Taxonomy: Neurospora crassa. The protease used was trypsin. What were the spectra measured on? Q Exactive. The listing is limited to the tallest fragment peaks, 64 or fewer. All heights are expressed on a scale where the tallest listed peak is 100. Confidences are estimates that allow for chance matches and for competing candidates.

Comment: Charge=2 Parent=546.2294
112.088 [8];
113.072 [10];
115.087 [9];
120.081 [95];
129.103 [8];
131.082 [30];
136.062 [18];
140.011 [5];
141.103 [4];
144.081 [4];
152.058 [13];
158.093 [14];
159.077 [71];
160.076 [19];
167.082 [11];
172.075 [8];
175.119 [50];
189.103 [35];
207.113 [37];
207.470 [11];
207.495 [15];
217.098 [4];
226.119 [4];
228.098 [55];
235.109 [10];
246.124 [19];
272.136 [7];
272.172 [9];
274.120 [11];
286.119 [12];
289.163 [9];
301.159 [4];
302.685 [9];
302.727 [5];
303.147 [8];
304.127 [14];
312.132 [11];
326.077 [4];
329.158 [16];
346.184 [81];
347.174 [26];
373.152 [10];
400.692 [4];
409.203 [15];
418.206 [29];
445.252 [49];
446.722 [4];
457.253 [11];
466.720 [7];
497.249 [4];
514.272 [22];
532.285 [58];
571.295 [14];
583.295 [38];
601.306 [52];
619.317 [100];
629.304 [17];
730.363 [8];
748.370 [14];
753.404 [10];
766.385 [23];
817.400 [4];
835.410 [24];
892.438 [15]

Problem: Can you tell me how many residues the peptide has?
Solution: The peptide has 10 residues.

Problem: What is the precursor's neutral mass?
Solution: First m/z − 1.00728, then × 2: 1090.444 Da.

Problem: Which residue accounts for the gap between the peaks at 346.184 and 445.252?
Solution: The gap amounts to 99.068; the matching residue is valine (V) at residue mass 99.068.

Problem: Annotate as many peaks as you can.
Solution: y1 +R = 175.119, y2 +N = 289.163, y3 +G = 346.184, y4 +V = 445.252, y5 +S = 532.285, y6 +S = 619.317, y7 +F = 766.385, b2 +TG = 159.077, b3 +S[Phospho] = 326.077, y1-NH3 = 158.093, y2-NH3 = 272.136, y3-NH3 = 329.158, y5-H2O = 514.272, y6-H2O = 601.306, y6-H2O^2+ = 301.159, y7-H2O = 748.370, y8-H3PO4 = 835.410, y8-H3PO4^2+ = 418.206, y9-H3PO4^2+ = 446.722, b3-H3PO4 = 228.098, a2 = 131.082, internal-FS-CO = 207.113, internal-FS-H2O = 217.098, internal-FS = 235.109, Imm-R-NH3 = 112.088, Imm-F = 120.081

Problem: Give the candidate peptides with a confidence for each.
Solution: TGS[Phospho]FSSVGNR [secure]

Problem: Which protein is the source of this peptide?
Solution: Vacuolar amino acid transporter 1 (NCU06231, Q7SBS4), residues 22 to 31.

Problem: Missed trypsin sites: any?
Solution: There are none.

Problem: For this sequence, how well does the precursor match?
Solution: From the calculated m/z, 546.2295, an error of -0.2 ppm follows.